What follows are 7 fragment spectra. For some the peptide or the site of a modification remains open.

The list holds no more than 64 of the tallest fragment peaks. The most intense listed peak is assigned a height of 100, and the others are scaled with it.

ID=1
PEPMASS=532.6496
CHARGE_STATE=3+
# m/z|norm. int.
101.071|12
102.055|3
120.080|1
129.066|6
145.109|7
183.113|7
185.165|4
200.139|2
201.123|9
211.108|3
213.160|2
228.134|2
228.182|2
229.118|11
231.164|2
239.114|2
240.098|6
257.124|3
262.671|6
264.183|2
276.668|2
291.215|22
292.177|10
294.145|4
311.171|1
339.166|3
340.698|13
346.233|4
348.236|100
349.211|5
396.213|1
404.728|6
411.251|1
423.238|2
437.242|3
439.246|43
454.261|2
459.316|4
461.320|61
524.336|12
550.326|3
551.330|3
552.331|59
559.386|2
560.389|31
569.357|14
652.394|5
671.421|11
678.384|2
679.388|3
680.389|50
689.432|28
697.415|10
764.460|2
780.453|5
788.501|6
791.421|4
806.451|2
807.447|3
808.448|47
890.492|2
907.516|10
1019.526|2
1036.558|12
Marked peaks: imm Q = 101.07, imm E = 102.06, imm F = 120.08, tag ion = 145.11, int. VL-CO = 185.17, int. QV-CO = 200.14, int. VE-CO = 201.12, int. VE-H2O = 211.11, int. VL = 213.16, int. QV = 228.13, int. VE = 229.12, y3 2+ = 231.16, int. QQ = 257.12, a1 = 264.18, y1 = 291.22, b1 = 292.18, y2 = 348.24, a2 = 411.25, b2 = 439.25, y3 = 461.32, a3 = 524.34, b3 = 552.33, y4 = 560.39, a4 = 652.39, y5-H2O = 671.42, b4 = 680.39, y5 = 689.43, a5 = 780.45, y6 = 788.50, b5-NH3 = 791.42, b5 = 808.45, b6-NH3 = 890.49, b6 = 907.52, b7-NH3 = 1019.53, b7 = 1036.56
What it could be:
  [iTRAQ4plex]-FFIQQVEVLGK[iTRAQ4plex] [99%]
Calculated monoisotopic mass: 1594.9326 Da
Protein's organism: Mus musculus

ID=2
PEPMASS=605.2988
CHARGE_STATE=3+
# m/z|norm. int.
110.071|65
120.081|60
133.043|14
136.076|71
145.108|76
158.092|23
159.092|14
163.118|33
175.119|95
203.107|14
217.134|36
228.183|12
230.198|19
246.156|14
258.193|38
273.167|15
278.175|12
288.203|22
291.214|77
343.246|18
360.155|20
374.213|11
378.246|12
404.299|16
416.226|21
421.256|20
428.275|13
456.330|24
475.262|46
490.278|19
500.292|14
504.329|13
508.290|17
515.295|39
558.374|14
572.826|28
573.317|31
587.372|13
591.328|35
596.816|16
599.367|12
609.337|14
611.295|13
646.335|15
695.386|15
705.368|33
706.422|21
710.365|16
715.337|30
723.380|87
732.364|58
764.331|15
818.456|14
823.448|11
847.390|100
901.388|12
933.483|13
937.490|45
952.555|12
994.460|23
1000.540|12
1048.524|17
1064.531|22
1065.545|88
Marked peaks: imm F = 120.08, imm Y = 136.08, tag ion = 145.11, y1-NH3 = 158.09, y1 = 175.12, a1 = 230.20, y2 = 246.16, b1 = 258.19, int. PFD = 360.16, y3 = 374.21, b2 = 421.26, y4 = 475.26, b3-H2O = 490.28, b3 = 508.29, b4-H2O = 591.33, b4 = 609.34, a5 = 695.39, b5-H2O = 705.37, y6-NH3 = 715.34, b5 = 723.38, y6 = 732.36, y7 = 847.39, y8 = 994.46
What it could be:
  [iTRAQ4plex]-LYSTNPFDQETQAR [99%]
Calculated monoisotopic mass: 1812.8764 Da
Protein's organism: Mus musculus

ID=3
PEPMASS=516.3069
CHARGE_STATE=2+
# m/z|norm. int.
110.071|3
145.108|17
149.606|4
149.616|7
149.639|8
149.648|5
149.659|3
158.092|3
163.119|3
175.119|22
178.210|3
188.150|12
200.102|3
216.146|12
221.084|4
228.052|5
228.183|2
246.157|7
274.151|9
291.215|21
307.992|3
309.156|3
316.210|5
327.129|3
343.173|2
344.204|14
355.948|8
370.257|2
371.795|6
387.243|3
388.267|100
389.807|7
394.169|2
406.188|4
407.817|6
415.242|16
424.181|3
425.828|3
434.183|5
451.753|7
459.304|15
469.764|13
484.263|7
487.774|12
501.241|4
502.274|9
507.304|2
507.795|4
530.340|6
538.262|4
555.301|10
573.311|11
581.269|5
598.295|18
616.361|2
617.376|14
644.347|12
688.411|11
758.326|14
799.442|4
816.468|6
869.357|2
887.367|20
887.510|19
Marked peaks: tag ion = 145.11, a1 = 188.15, b1 = 216.15, y1 = 291.22, a2 = 316.21, b2 = 344.20, y2-H2O = 370.26, y2 = 388.27, y3 = 459.30, b4-H2O = 484.26, b4 = 502.27, precursor-H2O 2+ = 507.30, precursor-NH3 2+ = 507.80, y4 = 530.34, b5-H2O = 555.30, b5 = 573.31, b6 = 644.35, y6 = 688.41, y7-NH3 = 799.44, y7 = 816.47
What it could be:
  [iTRAQ4plex]-AQSAAAPK[iTRAQ4plex] [45%]
  [iTRAQ4plex]-AQSAAPAK[iTRAQ4plex] [20%]
  [iTRAQ4plex]-AQASAPAK[iTRAQ4plex] [10%]

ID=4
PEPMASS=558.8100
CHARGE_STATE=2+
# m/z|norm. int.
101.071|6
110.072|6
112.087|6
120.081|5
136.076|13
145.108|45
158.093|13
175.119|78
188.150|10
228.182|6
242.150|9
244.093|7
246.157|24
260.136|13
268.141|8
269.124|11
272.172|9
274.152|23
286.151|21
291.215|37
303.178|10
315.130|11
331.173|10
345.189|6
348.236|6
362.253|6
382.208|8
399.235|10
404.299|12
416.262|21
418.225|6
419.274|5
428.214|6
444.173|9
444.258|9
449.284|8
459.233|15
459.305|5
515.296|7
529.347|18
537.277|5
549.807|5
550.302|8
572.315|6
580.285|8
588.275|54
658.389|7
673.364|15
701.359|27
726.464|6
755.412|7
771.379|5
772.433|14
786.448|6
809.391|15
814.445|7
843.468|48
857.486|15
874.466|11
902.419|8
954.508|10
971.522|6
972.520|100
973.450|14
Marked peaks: imm Q = 101.07, imm R-NH3 = 112.09, tag ion = 145.11, y1-NH3 = 158.09, y1 = 175.12, int. LQ = 242.15, int. NE = 244.09, a1 = 246.16, b1 = 274.15, y2-NH3 = 286.15, y2 = 303.18, int. ANE = 315.13, b2 = 345.19, y3-NH3 = 399.24, y3 = 416.26, int. ANEI = 428.21, b3 = 459.23, y4 = 529.35, precursor-H2O 2+ = 549.81, precursor-NH3 2+ = 550.30, b4 = 588.28, y5 = 658.39, a5 = 673.36, b5 = 701.36, y6-NH3 = 755.41, y6 = 772.43, a6 = 786.45, b6 = 814.45, y7 = 843.47
What it could be:
  [iTRAQ4plex]-EANEILQR [99%]
Calculated monoisotopic mass: 1115.6057 Da

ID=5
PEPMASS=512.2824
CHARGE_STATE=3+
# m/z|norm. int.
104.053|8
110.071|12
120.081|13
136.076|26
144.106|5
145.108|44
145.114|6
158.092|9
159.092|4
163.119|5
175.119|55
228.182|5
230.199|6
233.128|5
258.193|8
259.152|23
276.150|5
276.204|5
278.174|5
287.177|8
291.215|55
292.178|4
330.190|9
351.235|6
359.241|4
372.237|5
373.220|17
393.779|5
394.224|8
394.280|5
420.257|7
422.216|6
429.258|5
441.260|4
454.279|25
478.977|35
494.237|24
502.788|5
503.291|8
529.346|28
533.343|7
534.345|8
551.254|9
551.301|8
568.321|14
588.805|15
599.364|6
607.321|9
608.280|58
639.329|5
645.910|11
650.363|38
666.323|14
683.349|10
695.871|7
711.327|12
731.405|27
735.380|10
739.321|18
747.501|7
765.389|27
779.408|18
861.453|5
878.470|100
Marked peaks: imm Y = 136.08, tag ion = 145.11, y1-NH3 = 158.09, y1 = 175.12, a1 = 230.20, b1 = 258.19, y4-H2O 2+ = 278.17, y4 2+ = 287.18, b2 = 359.24, y6 2+ = 394.22, y9 2+ = 588.81, y10 2+ = 639.33
What it could be:
  [iTRAQ4plex]-LTPYEVDELRR [98%]
Calculated monoisotopic mass: 1533.8273 Da
Protein's organism: Mus musculus

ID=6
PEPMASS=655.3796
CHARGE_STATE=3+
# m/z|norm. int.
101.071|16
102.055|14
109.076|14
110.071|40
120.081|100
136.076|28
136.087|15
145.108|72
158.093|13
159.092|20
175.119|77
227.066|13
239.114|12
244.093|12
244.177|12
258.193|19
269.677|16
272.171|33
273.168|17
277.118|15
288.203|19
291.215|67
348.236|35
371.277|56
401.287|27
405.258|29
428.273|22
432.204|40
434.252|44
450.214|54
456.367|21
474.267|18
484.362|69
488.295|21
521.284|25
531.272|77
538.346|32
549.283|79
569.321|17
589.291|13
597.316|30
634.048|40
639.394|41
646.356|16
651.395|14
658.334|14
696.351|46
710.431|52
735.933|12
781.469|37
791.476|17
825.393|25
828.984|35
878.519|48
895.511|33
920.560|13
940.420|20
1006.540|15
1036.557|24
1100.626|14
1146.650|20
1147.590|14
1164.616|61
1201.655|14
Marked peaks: tag ion = 145.11, b1 = 244.18, y1 = 291.22, y2 = 405.26, y3-CH4SO = 488.30, precursor-CH4SO 3+ = 634.05, y9-CH4SO = 1100.63, y9-NH3 = 1147.59, y9 = 1164.62
What it could be:
  [iTRAQ4plex]-VSVTIRPGMTLLM[Oxidation]NK[iTRAQ4plex] [65%]
  [iTRAQ4plex]-VSVTIRPGM[Oxidation]TLLMNK[iTRAQ4plex] [25%]

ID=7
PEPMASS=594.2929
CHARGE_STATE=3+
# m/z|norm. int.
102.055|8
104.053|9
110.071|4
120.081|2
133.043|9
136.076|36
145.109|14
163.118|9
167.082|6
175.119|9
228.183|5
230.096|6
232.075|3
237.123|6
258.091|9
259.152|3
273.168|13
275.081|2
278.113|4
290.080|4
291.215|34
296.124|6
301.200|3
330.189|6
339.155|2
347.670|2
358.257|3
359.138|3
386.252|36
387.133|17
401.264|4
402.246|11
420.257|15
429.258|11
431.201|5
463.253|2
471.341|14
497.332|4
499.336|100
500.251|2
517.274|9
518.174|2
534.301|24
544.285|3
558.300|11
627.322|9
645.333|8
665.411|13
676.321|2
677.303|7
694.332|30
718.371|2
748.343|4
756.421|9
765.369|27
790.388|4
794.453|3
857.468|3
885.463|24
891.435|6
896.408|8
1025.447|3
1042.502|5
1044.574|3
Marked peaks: imm E = 102.06, imm M = 104.05, imm C(cam) = 133.04, tag ion = 145.11, int. PC[Carbamidomethyl]-CO = 230.10, int. AC[Carbamidomethyl] = 232.08, int. PC[Carbamidomethyl] = 258.09, b1 = 273.17, int. C[Carbamidomethyl]N = 275.08, int. C[Carbamidomethyl]E = 290.08, y1 = 291.22, y4-NH3 2+ = 339.16, y4 2+ = 347.67, a2 = 358.26, b2 = 386.25, int. PC[Carbamidomethyl]E = 387.13, y2-H2O = 402.25, y2 = 420.26, a3 = 471.34, b3 = 499.34, y3-NH3 = 517.27, int. PC[Carbamidomethyl]EM = 518.17, y3 = 534.30, y4-H2O = 676.32, y4-NH3 = 677.30, y4 = 694.33, y5-NH3 = 748.34, b5 = 756.42, y5 = 765.37, a6 = 857.47, b6 = 885.46, y6 = 896.41, y7 = 1025.45
What it could be:
  [iTRAQ4plex]-QLLPC[Carbamidomethyl]EMAC[Carbamidomethyl]NEK[iTRAQ4plex] [99%]
Calculated monoisotopic mass: 1779.8561 Da
Protein's organism: Mus musculus

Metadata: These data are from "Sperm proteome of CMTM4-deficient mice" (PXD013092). The origin of the sample is Mus musculus. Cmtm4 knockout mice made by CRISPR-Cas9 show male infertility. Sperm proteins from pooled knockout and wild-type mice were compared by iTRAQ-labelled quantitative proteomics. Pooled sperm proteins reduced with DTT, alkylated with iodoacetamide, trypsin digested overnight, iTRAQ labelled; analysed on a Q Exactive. Conditions of this sample: material: sperm; itraq mix: Cmtm4 knockout and wild type. Digestion was done with trypsin. The measurements were made on Q Exactive.